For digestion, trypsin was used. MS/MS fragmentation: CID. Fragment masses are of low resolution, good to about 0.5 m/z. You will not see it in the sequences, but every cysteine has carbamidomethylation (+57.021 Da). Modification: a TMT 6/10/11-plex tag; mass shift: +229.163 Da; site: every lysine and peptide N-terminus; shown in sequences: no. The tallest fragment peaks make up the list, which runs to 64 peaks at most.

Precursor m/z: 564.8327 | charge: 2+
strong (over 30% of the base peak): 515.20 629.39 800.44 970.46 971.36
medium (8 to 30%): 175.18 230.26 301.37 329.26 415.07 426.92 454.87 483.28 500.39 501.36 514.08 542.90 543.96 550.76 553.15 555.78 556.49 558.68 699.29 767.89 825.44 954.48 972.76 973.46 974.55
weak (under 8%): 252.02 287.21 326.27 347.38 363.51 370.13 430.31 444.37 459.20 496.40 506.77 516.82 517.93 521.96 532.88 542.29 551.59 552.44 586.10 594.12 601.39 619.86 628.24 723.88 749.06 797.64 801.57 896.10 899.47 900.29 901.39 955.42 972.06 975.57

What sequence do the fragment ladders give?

Precursor: m/z 564.8327; charge: 2+; neutral mass: 1127.651 Da.

Reading the y ions from the C-terminus, with water plus a proton (19.018) as the start:
y1 175.18: +156.16 = R
y? 500.39: +325.21 = a stretch that the mass alone does not identify
y? 699.29: +198.90 = a gap that could be A + Q
y? 800.44: +101.15 = T
From the end of the y ladder to the whole peptide (MH+): 328.22 = V with the terminal +229.16

For the b series, read from the N-terminus and start from a proton (1.007):
b1 329.26: +328.25 = V with the terminal +229.16
b2 430.31: +101.05 = T
b3 501.36: +71.05 = A
b4 629.39: +128.03 = Q
b6 825.44: +196.05 = a gap that could be P + V
b7 954.48: +129.04 = E
Delta (MH+ - H2O - last b): 156.17 = R

These singly charged ions give only part of the sequence: VTAQ[196.05 Da]ER.

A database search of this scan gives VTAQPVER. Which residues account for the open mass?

PV accounts for the 196.05 gap (calc. 196.121).
Its calculated mass is 1127.650 Da, and the precursor gives 1127.651.

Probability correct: 99%
Identified fragments: 175.18 is y1 | 500.39 is y4 | 699.29 is y6 | 800.44 is y7 | 329.26 is b1 | 430.31 is b2 | 501.36 is b3 | 629.39 is b4 | 825.44 is b6 | 954.48 is b7 | 287.21 is y2-NH3 | 301.37 is a1 | 601.39 is a4 | 483.28 is b3-H2O or y4-NH3 | 555.78 is precursor-H2O 2+ | 801.57 is y7 13C | 955.42 is b7 13C